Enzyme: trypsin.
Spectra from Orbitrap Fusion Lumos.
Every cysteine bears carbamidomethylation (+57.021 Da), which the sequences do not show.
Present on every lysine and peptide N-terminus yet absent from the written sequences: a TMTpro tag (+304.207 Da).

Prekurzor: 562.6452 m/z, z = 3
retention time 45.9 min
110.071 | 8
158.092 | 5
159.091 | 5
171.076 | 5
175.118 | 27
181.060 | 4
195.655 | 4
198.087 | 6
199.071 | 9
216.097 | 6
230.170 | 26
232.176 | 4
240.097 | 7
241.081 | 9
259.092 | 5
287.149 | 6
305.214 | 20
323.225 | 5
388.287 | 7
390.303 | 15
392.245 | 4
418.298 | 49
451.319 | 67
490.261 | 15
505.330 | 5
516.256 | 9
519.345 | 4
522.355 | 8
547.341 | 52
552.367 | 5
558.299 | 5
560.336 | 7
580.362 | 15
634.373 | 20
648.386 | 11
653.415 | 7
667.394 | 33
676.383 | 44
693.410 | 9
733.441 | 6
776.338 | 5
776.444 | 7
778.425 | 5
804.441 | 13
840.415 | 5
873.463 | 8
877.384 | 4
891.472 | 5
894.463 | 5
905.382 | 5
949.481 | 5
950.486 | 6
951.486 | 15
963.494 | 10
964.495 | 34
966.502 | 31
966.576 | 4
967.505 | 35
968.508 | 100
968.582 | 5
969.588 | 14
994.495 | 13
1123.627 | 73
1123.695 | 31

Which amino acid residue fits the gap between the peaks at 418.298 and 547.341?
Observed 129.043, residue mass 129.043, matched to glutamate (E).

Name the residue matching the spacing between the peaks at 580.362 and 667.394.
The step is 87.032; serine (S) has residue mass 87.032 and matches it.

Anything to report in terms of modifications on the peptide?
Nope.

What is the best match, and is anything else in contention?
{"IEEQSQSEK": 0.99}

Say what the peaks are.
305.214 → intact tag
390.303 → a1
418.298 → b1
451.319 → y1
519.345 → a2
547.341 → b2
580.362 → y2
648.386 → a3
667.394 → y3
676.383 → b3
776.444 → a4
778.425 → y4-NH3
804.441 → b4
873.463 → b5-H2O
891.472 → b5

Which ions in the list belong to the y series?
y1, y2 and y3.

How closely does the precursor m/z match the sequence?
Error in ppm: +0.5 (calculated m/z 562.6449).

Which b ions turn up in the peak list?
b1, b2, b3, b4 and b5.

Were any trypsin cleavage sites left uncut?
No missed cleavages.